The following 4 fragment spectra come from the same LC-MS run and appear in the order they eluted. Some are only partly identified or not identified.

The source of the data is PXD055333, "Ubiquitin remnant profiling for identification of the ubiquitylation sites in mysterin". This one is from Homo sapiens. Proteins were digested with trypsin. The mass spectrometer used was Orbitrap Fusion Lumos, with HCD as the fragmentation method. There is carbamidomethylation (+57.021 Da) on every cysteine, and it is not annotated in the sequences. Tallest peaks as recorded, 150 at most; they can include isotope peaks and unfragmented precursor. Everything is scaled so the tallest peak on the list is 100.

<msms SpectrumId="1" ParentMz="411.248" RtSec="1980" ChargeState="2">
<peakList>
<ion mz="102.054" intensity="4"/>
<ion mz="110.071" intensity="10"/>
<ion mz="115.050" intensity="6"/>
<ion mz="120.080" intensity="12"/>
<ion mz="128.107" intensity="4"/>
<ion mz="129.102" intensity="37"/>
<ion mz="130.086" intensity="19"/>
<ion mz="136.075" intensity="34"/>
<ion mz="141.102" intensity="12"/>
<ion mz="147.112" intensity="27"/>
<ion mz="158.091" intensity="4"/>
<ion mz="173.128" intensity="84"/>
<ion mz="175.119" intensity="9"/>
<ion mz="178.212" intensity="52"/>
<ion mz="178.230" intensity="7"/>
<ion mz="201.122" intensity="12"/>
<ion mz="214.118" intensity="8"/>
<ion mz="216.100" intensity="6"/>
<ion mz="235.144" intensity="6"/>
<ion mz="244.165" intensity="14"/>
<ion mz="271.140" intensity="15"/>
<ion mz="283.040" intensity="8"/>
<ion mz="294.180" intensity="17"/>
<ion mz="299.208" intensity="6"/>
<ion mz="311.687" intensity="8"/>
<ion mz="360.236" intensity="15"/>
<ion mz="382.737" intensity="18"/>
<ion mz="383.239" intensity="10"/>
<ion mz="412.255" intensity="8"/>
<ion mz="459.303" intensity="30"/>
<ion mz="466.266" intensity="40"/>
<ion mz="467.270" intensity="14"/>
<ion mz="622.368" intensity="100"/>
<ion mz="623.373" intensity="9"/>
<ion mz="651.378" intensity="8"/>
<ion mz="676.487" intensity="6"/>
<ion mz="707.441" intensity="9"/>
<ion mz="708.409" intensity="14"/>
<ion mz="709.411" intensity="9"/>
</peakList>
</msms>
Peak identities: no ion series assigned
Potential peptides: not identified
Precursor neutral mass: 820.481 Da

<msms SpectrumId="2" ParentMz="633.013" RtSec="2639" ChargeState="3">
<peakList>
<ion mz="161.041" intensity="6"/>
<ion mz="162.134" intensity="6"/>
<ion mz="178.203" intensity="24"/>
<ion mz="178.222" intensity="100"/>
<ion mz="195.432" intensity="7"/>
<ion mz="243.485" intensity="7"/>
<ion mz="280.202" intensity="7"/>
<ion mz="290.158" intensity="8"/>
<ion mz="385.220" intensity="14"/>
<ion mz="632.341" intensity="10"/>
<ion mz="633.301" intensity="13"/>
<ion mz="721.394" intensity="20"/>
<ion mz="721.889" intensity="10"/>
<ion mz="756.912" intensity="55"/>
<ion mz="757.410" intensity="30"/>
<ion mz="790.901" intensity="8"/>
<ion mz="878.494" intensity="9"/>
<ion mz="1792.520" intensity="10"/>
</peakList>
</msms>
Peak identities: no ion series assigned
Potential peptides: none found
Precursor neutral mass: 1896.017 Da

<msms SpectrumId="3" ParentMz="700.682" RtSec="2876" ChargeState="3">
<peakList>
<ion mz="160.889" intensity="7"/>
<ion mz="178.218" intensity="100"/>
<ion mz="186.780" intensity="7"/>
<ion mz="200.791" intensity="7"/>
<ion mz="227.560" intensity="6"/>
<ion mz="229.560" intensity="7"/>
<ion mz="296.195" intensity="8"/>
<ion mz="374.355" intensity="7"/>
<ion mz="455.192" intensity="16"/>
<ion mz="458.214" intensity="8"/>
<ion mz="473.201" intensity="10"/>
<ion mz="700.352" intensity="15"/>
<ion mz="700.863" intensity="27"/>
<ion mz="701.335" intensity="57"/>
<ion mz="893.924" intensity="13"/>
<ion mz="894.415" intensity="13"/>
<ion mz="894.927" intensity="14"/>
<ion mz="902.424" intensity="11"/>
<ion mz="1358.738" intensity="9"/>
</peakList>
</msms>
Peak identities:
893.924 y15++
902.424 y8
296.195 b3-H2O
Potential peptides:
1. ITVPK(+114.04)QSDSQPNSDNLSR [0.60]
Precursor neutral mass: 2099.024 Da

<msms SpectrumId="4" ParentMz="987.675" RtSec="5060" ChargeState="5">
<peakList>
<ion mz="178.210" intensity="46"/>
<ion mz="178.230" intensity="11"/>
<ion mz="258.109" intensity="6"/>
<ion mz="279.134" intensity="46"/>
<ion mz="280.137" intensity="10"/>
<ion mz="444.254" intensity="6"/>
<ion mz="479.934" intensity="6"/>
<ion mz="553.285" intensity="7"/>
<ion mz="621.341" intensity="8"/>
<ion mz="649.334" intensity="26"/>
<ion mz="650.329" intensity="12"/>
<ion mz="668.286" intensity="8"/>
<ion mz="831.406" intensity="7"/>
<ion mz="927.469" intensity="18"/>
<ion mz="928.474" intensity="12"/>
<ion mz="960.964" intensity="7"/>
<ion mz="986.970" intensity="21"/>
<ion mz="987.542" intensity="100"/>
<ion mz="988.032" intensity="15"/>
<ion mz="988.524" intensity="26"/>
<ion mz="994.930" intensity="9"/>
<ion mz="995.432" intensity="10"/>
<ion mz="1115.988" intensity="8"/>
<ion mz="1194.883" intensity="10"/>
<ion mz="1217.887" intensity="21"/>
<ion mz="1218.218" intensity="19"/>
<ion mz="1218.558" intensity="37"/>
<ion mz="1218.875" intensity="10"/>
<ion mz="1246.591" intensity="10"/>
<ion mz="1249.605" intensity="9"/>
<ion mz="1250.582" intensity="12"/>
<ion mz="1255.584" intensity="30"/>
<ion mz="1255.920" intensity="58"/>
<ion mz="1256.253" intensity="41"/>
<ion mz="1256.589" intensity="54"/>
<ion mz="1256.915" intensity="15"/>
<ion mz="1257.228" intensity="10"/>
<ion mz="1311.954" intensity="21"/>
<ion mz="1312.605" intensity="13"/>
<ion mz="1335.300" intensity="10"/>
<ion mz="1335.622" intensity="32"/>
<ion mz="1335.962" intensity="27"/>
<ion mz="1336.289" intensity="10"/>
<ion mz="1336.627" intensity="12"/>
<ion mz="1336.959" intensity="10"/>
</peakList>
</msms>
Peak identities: no ion series assigned
Potential peptides: no peptide assigned
Precursor neutral mass: 4933.339 Da